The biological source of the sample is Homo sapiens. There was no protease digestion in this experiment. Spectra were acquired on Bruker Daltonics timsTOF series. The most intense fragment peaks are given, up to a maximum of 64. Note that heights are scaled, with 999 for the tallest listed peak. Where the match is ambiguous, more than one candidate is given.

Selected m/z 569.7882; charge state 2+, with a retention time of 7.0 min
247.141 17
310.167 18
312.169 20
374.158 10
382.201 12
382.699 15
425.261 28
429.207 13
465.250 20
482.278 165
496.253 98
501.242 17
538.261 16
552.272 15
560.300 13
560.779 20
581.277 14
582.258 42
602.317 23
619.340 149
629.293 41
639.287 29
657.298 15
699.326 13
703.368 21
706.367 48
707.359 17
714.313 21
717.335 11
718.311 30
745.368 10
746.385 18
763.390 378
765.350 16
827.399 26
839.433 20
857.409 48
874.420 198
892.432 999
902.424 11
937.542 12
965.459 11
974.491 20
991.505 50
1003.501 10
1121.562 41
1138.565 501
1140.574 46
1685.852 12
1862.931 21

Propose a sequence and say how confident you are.
1) FVEGSHGIHR - 99%

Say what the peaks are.
892.432,y8
1138.565,precursor
763.390,y7
874.420,y8-H2O
482.278,y4
619.340,y5
496.253,y9 2+
991.505,y9
706.367,y6
629.293,a6
639.287,b6-H2O
425.261,y3
827.399,b8
602.317,y5-NH3
714.313,b7
312.169,y2
465.250,y4-NH3
560.779,precursor-H2O 2+
974.491,y9-NH3
310.167,y5 2+
247.141,b2
707.359,y6 isotope
657.298,b6
382.201,y7 2+
745.368,y7-H2O

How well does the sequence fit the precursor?
A theoretical m/z of 569.7912 puts the error at -5.3 ppm.

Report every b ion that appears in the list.
b2, b6, b7 and b8.

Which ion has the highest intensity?
m/z 892.432 is identified as y8, representing the last 8 residues (EGSHGIHR), charge 1+.